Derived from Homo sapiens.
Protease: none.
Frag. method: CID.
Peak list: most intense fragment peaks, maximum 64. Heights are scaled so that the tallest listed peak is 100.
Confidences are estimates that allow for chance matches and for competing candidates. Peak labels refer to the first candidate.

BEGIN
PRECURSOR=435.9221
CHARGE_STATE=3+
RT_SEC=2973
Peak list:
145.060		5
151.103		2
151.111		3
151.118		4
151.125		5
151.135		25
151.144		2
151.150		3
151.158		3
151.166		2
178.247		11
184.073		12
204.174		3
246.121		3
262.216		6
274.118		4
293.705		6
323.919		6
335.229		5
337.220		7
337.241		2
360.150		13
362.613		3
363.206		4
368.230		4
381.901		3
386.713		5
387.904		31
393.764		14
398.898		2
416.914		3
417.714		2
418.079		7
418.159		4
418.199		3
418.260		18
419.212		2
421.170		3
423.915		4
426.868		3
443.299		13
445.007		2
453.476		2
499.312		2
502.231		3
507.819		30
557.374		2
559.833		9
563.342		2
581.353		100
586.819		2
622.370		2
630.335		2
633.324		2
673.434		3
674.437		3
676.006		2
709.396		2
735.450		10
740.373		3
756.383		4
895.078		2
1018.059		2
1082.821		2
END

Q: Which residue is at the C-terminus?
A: That is lysine (K).

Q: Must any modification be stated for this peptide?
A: Negative.

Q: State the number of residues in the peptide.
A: Residues: 12.

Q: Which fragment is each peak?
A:
293.71 y5++
673.43 y6 +S
337.22 y6++
393.76 y7++ +I
443.30 y8++ +V
507.82 y9++ +E
581.35 y10++ +F
387.90 y10+++
416.91 y11+++ +S
145.06 b2 +GS
421.17 b4 +FE
633.32 b6 +VI
274.12 b3-H2O
502.23 b5-H2O

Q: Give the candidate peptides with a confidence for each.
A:
#1 GSFEVISGRLLK - 99%